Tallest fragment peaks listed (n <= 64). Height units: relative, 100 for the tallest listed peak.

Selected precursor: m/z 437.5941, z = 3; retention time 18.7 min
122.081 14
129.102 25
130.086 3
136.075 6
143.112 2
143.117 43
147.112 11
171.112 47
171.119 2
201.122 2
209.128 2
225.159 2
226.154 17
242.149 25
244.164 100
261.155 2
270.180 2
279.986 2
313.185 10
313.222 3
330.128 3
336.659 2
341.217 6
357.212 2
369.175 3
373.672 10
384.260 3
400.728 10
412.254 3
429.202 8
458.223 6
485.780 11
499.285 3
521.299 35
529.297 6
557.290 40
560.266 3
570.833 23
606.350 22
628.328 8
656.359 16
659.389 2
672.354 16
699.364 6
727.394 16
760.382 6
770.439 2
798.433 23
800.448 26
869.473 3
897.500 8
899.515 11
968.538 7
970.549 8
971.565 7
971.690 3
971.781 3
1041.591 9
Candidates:
- VAVAAVKEEAVPK	confident
Modified residues: none | Elemental formula: C59H103N15O18 | Intensity explained: 71% | Backbone bonds with an ion: 11 of 12 | Order not shown by the fragments: none
Peak assignments:
y1	147.112
y2	244.164
y6	672.354
y7	800.448
y7(2+)	400.728
y8	899.515
y9	970.549
y9(2+)	485.780
y10	1041.591
y10(2+)	521.299
y11(2+)	570.833
y12(2+)	606.350
b2	171.112
b3	270.180
b4	341.217
b5	412.254
b9	897.500
b10	968.538
y1-18	129.102
y1-17	130.086
y2-18	226.154
a2	143.117
a4	313.222
a5	384.260
int AVA	242.149
int AVAA	313.185
int EEA	330.128
int VKE	357.212
int KEEA	458.223

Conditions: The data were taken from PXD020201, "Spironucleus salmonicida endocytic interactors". This one is from Spironucleus salmonicida. Sample conditions: extract: native anti-HA co-immunoprecipitation eluate. Digestion protease: trypsin. Measurements were performed with Orbitrap Fusion Lumos as the instrument.